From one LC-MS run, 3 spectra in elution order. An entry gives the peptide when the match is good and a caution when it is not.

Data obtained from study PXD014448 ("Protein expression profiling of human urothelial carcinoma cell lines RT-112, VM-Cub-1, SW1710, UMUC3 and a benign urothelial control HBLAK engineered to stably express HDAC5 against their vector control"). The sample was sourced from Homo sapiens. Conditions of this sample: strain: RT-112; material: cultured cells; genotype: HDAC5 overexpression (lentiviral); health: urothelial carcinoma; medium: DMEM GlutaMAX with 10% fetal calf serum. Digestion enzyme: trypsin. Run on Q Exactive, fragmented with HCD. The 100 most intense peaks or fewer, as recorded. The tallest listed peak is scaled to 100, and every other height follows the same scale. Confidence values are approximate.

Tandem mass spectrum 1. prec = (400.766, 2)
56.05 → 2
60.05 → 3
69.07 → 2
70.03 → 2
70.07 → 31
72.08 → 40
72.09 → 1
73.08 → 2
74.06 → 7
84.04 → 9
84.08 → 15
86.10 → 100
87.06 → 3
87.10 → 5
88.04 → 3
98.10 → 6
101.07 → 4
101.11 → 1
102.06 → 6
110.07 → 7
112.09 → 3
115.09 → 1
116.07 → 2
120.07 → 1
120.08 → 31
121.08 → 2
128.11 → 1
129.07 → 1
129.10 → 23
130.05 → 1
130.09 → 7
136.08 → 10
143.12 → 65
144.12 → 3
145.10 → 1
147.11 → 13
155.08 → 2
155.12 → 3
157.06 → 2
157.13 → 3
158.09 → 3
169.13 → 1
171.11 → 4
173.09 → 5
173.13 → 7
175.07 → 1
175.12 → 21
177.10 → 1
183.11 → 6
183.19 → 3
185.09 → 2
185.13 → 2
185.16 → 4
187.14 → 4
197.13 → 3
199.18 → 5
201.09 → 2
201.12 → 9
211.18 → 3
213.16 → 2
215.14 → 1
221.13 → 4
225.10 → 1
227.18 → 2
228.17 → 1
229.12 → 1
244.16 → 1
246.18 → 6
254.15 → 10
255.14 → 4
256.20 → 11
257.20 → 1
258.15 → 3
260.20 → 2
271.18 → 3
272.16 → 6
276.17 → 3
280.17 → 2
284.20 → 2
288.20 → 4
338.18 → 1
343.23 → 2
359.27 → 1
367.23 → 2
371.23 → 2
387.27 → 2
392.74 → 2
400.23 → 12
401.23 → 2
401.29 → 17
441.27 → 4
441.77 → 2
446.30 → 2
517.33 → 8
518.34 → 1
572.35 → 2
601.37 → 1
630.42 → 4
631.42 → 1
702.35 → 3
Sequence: [+57.0215]-LLASLVK
Match confidence: favoured
Not ruled out: none
Observed mass: 799.517 Da
What each peak is:
mz,ion
60.05,imm. S
72.08,imm. V
73.08,imm. V iso1
84.08,imm. K-NH3
86.10,imm. L/I
87.10,imm. L/I iso1
101.11,imm. K
129.10,y1-H2O
130.09,y1-NH3
143.12,a1
144.12,a1 iso1
147.11,y1
157.13,int. LA-CO
171.11,b1
173.13,int. SL-CO
183.11,int. SL-H2O
185.13,int. LA
185.16,int. LV-CO
201.12,int. SL
213.16,int. LV
215.14,y4-NH3++
228.17,y2-H2O
246.18,y2
254.15,int. LAS-H2O
256.20,a2
257.20,a2 iso1
272.16,int. LAS
284.20,b2
359.27,y3
371.23,int. ASLV
446.30,y4
517.33,y5
518.34,y5 iso1
630.42,y6
631.42,y6 iso1

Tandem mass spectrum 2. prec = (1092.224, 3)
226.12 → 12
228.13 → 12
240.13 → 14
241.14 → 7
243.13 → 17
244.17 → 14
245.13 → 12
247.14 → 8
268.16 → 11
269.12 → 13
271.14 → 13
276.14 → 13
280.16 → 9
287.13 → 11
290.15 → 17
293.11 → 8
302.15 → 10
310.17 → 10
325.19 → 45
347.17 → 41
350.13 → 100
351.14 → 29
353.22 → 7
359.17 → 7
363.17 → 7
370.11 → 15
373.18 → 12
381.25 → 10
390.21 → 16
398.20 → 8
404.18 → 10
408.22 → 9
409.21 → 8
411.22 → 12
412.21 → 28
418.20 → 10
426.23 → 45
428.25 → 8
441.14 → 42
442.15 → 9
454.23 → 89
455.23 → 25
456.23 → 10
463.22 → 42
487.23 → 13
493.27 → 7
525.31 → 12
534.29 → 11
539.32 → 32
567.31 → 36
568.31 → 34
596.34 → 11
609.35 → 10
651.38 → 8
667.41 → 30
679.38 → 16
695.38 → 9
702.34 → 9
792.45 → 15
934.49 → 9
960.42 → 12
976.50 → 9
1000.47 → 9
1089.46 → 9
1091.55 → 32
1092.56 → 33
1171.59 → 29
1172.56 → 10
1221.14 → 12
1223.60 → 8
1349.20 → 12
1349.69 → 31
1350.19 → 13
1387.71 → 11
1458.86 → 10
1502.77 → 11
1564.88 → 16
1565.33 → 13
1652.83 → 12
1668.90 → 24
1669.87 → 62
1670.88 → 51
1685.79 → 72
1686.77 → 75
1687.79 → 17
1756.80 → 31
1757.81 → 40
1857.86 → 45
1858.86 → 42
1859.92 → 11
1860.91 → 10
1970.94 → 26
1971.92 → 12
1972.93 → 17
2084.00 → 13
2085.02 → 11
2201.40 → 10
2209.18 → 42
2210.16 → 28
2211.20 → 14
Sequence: AFAGASAGSLVASVLLTAPEKIEEC[+57.0215]NQFTYK as its M+2 isotope
Match confidence: probable
Not ruled out: none
Calculated mass: 3271.6435 Da; Matched intensity: 27%; Bonds covered: 12 of 30; Species: Homo sapiens; Observed mass: 3273.650 Da (M+2 peak)
What each peak is:
mz,ion
271.14,y4-NH3++
276.14,int. FAG
287.13,int. AGAS
290.15,b3
310.17,y2
347.17,b4
390.21,a5
411.22,y3
418.20,b5
426.23,int. APEK
487.23,b6-H2O
960.42,y7
1089.46,y8
1091.55,precursor+++
1349.20,y24++
1349.69,y24++ iso1
1350.19,y24++ iso2
1685.79,y13
1756.80,y14
1757.81,y14 iso1
1857.86,y15
1858.86,y15 iso1
1970.94,y16

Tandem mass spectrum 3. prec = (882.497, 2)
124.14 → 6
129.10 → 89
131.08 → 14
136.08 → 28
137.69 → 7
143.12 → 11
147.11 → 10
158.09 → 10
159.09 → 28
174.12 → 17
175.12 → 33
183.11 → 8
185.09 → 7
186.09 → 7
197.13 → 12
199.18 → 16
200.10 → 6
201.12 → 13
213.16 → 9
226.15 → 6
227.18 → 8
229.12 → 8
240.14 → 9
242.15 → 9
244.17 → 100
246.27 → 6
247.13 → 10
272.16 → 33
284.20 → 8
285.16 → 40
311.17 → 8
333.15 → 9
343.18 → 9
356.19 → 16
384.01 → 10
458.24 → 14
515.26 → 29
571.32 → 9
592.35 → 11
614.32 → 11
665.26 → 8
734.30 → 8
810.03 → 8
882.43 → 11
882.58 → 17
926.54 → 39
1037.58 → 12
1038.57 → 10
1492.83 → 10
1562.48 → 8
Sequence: [+57.0215]-TIWGVLGLGAFGFQLK
Match confidence: uncertain
Not ruled out: none
Observed mass: 1762.979 Da
What each peak is:
mz,ion
129.10,y1-H2O
131.08,a1
147.11,y1
159.09,imm. W
242.15,int. LGA
244.17,a2
272.16,b2
284.20,int. LGL
333.15,int. GFQ
343.18,int. WGV
458.24,b3
515.26,b4
592.35,y5
614.32,b5
1037.58,y10
1492.83,y14